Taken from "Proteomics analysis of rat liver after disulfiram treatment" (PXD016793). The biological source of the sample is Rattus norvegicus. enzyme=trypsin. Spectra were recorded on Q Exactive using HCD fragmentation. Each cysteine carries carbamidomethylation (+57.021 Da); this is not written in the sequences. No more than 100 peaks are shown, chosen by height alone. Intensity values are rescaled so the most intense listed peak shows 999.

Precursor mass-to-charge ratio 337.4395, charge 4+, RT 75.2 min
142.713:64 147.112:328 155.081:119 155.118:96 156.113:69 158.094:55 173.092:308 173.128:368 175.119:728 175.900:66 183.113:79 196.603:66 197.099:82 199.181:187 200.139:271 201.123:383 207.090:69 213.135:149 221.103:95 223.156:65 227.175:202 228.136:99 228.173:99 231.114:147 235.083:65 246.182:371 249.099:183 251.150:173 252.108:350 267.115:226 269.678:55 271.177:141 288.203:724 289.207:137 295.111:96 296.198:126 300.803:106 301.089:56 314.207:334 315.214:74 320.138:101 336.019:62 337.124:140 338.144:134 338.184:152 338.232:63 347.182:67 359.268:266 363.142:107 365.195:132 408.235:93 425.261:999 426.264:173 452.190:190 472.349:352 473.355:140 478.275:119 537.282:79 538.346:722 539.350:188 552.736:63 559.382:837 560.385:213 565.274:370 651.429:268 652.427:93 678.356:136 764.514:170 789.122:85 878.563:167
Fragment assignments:
175.119: y1
288.203: y2
425.261: y3
213.135: y3(2+)
538.346: y4
269.678: y4(2+)
651.429: y5
764.514: y6
878.563: y7
158.094: y1-NH3
271.177: y2-NH3
408.235: y3-NH3
320.138: int(AEH-H2O)
338.144: int(AEH)
365.195: int(HNL)
452.190: int(AEHN)
478.275: int(HNLL)
289.207: y2 iso1
426.264: y3 iso1
539.350: y4 iso1
652.427: y5 iso1
Leading candidate: MAEHNLLLHLR
Probability: 99%
Modified residues: none
Formula: C59H99N19O15S
Monoisotopic mass: 1345.7289 Da
Precursor mass error: +0.0 ppm
Cleavages seen: 7 of 10
Protein: Endoribonuclease LACTB2 (Lactb2, Q561R9)
Protein positions: 256-266
Protein's organism: Rattus norvegicus
Order not fixed by the main ion series: M1-H4